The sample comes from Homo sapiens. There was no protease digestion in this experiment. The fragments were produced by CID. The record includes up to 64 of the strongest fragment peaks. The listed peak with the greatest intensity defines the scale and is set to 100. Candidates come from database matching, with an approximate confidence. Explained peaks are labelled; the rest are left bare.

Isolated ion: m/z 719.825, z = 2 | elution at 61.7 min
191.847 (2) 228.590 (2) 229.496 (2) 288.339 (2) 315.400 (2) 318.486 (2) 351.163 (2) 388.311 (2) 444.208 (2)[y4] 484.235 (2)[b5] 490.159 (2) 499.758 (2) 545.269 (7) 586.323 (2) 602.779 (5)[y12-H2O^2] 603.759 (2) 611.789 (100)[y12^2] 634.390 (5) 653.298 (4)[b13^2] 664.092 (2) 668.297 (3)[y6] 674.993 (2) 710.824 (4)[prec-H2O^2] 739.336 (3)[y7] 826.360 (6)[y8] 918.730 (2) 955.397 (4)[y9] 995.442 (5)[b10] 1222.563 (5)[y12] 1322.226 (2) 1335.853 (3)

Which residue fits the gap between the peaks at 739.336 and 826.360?
The observed gap, 87.024, agrees with the residue mass of serine (S), 87.032.

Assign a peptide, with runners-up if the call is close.
SEPGLESASHPNVD
ID confidence: very strong, 99%
Lower-ranked matches: none found

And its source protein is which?
Death-inducer obliterator 1 (DIDO1, Q9BTC0), residues 912 to 925.

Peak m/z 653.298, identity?
m/z 653.298 is b13^2: the first 13 residues (SEPGLESASHPNV), charge 2+.

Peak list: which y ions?
y4, y6, y7, y8, y9 and y12.